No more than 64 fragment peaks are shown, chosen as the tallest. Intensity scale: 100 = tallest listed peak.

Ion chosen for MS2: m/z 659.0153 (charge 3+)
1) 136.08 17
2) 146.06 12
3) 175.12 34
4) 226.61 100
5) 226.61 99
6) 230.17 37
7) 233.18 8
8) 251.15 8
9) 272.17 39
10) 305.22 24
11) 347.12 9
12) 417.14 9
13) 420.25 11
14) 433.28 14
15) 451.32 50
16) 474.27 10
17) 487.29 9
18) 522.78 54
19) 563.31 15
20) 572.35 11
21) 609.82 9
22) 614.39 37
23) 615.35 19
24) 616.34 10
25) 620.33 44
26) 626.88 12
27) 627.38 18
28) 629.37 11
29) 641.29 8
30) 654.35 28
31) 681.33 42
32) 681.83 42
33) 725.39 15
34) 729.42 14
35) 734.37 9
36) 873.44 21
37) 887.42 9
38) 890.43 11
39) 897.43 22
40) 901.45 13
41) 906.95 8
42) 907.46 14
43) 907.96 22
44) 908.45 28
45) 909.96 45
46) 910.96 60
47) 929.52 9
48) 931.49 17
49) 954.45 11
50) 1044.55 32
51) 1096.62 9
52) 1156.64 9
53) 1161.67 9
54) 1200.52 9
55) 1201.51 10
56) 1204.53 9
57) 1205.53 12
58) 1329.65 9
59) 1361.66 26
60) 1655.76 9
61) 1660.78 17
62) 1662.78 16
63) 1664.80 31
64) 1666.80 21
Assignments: imm(Y) (136.08) | whole tag (305.22) | b1+ (433.28) | y1+ (451.32) | b7++ (522.78) | b2-NH3+ (572.35) | y2+ (614.39) | b3-NH3+ (629.37) | b10++ (681.33) | b10++ M+1 (681.83) | y3+ (729.42) | b6+ (929.52) | y5+ (931.49) | b7+ (1044.55) | y9+ (1329.65) | b10+ (1361.66)
Sequence: (+304.21)-QRGPGEDAMDYK(+304.21), probability 99%
Formula: C72[13C]14H137N19[15N]4O27S
Error: +5.8 ppm
Explained intensity: 29%
Cleavages seen: 7 of 11
From protein: RAC-beta serine/threonine-protein kinase (Akt2, Q60823)
Observed mass: 1974.024 Da

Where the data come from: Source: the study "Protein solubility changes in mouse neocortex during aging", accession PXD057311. The sample analysed here came from Mus musculus. The study examines how protein solubility changes in mouse neocortex during aging, profiling the insoluble proteome (insolubilome) as a readout of proteostasis. Neocortex tissue fractions from mice of different ages were labelled with 18-plex TMT, pooled and fractionated, so every run contains all conditions. Digested with trypsin. The mass spectrometer used was Orbitrap Exploris 480, with HCD as the fragmentation method.